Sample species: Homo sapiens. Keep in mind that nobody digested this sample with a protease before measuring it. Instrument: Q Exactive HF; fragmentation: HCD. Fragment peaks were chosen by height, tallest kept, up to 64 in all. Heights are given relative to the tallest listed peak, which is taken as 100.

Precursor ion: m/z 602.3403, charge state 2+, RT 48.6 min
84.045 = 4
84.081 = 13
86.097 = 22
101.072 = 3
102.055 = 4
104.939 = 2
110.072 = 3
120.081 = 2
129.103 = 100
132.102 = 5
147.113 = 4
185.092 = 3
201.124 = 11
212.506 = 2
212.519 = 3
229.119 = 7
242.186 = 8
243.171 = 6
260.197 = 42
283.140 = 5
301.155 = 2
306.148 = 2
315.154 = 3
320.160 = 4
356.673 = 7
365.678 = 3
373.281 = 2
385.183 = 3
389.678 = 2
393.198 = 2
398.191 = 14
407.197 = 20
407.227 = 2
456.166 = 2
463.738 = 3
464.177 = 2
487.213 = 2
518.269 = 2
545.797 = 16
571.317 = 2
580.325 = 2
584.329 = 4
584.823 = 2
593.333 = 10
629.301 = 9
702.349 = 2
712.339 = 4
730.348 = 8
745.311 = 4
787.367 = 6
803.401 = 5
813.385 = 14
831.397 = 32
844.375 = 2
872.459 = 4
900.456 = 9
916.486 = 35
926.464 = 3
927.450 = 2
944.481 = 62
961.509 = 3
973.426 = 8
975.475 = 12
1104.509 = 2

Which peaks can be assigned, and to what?
132.102: y(1) +L
260.197: y(2) +K
373.281: y(3) +I
629.301: b(5)
315.154: b(5)^2+
730.348: b(6) +T
365.678: b(6)^2+
831.397: b(7) +T
944.481: b(8) +I
242.186: y(2)-H2O
243.171: y(2)-NH3
306.148: b(5)-H2O^2+
712.339: b(6)-H2O
356.673: b(6)-H2O^2+
813.385: b(7)-H2O
407.197: b(7)-H2O^2+
926.464: b(8)-H2O
927.450: b(8)-NH3
463.738: b(8)-H2O^2+
702.349: a(6)
803.401: a(7)
916.486: a(8)
593.333: p-H2O^2+
84.045: imm. E-H2O
84.081: imm. K-NH3
86.097: imm. L/I
101.072: imm. Q
102.055: imm. E

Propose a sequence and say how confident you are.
{"RENTQTTIKL": "99%"}

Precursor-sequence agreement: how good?
Error +3.4 ppm vs. calculated m/z 602.3382.